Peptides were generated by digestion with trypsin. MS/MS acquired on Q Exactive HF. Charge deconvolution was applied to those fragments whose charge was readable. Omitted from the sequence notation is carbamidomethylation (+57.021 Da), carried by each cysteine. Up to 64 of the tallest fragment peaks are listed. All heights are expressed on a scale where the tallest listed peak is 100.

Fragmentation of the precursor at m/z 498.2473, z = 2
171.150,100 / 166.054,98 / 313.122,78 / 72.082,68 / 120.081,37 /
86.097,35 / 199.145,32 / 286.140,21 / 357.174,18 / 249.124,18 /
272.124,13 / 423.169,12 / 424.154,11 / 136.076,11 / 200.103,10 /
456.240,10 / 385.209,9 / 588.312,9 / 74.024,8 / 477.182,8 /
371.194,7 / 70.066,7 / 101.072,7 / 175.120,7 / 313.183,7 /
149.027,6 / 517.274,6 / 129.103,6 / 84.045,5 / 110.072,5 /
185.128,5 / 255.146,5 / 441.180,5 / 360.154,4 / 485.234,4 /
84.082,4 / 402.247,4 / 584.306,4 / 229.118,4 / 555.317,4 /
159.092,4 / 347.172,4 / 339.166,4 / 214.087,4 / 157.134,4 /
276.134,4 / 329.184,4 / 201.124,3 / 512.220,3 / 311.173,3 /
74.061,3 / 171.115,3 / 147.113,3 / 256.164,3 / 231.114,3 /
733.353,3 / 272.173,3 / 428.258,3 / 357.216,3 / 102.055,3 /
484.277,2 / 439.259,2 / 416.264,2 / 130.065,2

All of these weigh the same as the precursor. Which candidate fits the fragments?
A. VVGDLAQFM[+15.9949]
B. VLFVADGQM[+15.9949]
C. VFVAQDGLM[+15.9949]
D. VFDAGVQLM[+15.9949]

VVGDLAQFM[+15.9949], labeled A. Tally of matched b and y ions: 9 for A, 1 for B, 1 for C and 1 for D.

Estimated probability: 0.99
Fragment annotation: 72.08 = immonium V; 84.05 = immonium Q-17; 86.10 = immonium L/I; 101.07 = immonium Q; 102.06 = y(1)-64; 120.08 = immonium F; 157.13 = internal LA-28; 166.05 = y(1); 171.15 = a(2); 185.13 = internal LA; 199.15 = b(2); 200.10 = internal AQ; 201.12 = internal DL-28; 229.12 = internal DL; 249.12 = y(2)-64; 256.16 = b(3); 272.12 = internal VGD; 276.13 = internal QF; 286.14 = internal GDL; 313.12 = y(2); 347.17 = internal AQF; 371.19 = b(4); 385.21 = internal VGDL; 423.17 = y(3)-18; 424.15 = y(3)-17; 441.18 = y(3); 484.28 = b(5); 512.22 = y(4); 555.32 = b(6); 733.35 = y(7)-64